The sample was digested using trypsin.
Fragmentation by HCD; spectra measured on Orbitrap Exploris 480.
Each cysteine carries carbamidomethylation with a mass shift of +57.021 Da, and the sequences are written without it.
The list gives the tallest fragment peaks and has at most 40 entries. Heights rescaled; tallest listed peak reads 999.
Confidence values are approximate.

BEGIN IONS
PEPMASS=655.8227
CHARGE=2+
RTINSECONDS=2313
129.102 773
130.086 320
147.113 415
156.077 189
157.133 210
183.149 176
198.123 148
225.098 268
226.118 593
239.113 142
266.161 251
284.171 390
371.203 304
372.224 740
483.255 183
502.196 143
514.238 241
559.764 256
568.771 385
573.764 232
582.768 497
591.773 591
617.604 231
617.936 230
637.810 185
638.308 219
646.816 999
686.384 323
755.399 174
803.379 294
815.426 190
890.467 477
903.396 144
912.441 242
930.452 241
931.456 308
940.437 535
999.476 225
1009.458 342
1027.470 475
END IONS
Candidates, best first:
1) HTSRSAYHSHK	high
Modified residues: none | Formula: C55H83N21O17 | Calculated mass: 1309.6276 Da | Bond coverage: 5 of 10 | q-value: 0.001 | Precursor neutral mass: 1309.631 Da | Termini: one end was not made by the enzyme | Order not fixed by the main ion series: H1-T2, S3-Y7
Peak annotations:
646.82: precursor-H2O^2+
129.10: y1-H2O
940.44: b8
582.77: b10^2+
1027.47: b9
147.11: y1
284.17: y2
1009.46: b9-H2O
130.09: y1-NH3
371.20: y3
803.38: b7
266.16: y2-H2O
912.44: a8
514.24: b9^2+
573.76: b10-H2O^2+
999.48: a9
239.11: b2